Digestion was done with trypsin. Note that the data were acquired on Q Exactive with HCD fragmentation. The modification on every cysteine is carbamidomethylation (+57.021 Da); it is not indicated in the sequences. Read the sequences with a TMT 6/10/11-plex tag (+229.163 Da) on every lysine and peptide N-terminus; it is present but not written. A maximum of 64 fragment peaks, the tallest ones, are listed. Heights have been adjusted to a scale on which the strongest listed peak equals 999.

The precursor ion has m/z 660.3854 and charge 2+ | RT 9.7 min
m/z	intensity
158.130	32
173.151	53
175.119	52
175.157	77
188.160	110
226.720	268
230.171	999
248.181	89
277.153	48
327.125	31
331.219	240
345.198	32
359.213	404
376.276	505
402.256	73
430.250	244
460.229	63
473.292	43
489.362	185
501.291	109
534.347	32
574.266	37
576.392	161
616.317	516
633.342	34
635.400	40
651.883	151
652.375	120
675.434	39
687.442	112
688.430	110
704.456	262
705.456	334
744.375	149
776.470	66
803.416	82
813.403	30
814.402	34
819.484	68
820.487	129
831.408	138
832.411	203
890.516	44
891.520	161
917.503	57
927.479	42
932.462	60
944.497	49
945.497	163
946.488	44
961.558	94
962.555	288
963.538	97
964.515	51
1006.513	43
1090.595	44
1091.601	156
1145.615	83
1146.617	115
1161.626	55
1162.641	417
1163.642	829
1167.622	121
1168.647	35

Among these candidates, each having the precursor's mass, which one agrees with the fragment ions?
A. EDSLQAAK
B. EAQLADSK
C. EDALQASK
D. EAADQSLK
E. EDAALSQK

Answer: D

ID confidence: almost certain
Peak assignments:
- cleaved tag, 230.171
- a1, 331.219
- b1, 359.213
- y1, 376.276
- a2, 402.256
- b2, 430.250
- a3, 473.292
- y2, 489.362
- b3, 501.291
- y3, 576.392
- b4, 616.317
- p-17^2, 651.883
- p-17^2 13C, 652.375
- y4, 704.456
- b5, 744.375
- a6, 803.416
- b6-18, 813.403
- y5, 819.484
- b6, 831.408
- y6, 890.516
- b7-17, 927.479
- b7, 944.497
- y7, 961.558